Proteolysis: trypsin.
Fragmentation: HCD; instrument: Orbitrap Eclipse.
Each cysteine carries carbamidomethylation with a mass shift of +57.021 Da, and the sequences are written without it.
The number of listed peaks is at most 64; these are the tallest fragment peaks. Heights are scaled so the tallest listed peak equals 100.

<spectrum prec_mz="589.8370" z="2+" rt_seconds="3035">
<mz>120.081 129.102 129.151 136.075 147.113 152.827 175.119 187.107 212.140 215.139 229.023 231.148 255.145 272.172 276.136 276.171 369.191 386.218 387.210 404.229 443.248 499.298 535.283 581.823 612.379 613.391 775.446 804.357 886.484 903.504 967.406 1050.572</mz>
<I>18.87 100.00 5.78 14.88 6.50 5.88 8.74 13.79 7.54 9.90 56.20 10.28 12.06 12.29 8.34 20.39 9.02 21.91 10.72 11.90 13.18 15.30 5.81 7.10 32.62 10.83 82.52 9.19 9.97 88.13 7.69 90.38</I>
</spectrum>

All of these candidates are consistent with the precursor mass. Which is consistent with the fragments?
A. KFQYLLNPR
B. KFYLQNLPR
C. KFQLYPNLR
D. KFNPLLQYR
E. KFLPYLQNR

Best fit: A

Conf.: very likely
Competing matches: KFQYILNPR (long shot)
Fragment ions for the first candidate: immonium F at 120.081, immonium Y at 136.075, y1 at 175.119, y2-NH3 at 255.145, y2 at 272.172, internal FQ at 276.136, b2 at 276.171, y3-NH3 at 369.191, y3 at 386.218, b3 at 404.229, y4 at 499.298, y5 at 612.379, y6 at 775.446, y7-NH3 at 886.484, y7 at 903.504, y8 at 1050.572